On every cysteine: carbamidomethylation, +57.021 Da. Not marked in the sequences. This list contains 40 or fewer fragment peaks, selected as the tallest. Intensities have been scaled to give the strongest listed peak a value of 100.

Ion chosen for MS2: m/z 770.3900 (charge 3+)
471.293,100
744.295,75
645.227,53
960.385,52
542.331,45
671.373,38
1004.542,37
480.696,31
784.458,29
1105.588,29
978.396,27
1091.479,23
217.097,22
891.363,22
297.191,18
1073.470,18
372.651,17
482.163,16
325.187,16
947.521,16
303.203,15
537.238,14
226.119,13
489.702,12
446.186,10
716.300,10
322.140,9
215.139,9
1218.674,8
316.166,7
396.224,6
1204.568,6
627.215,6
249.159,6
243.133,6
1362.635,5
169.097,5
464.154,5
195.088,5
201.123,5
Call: HGGDDYVFSLLTGYLEAPAGVK (confidence 99%)
Mods: none
Calculated monoisotopic mass: 2308.1376 Da
Mass error: +4.6 ppm
Explained intensity: 93%
Cleavages seen: 15 of 21
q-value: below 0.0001
Source protein: Cytochrome c domain-containing protein (cyc-1, Q18853)
Measured neutral mass: 2308.148 Da
Order not fixed by the main ion series: H1-G2, G3-D5, P18-A19, G20-K22
Annotation: 169.097 AP internal, 195.088 b2+, 201.123 SL internal, 215.139 LT internal, 226.119 PAG internal, 243.133 LE internal, 303.203 y3+, 322.140 TGY internal, 325.187 PAGV internal, 372.651 b7++, 446.186 b8++, 464.154 b5-H2O+, 471.293 y5+, 480.696 b9-H2O++, 482.163 b5+, 489.702 b9++, 537.238 b10-H2O++, 542.331 y6+, 627.215 b6-H2O+, 645.227 b6+, 671.373 y7+, 716.300 a7+, 744.295 b7+, 784.458 y8+, 891.363 b8+, 947.521 y9+, 960.385 b9-H2O+, 978.396 b9+, 1004.542 y10+, 1073.470 b10-H2O+, 1091.479 b10+, 1105.588 y11+, 1204.568 b11+, 1218.674 y12+, 1362.635 b13+

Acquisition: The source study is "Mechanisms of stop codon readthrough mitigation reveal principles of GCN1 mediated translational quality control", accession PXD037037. Organisms in this study: Caenorhabditis elegans and Homo sapiens. Proteins were cut into peptides with trypsin. Run on Q Exactive HF, fragmented with HCD.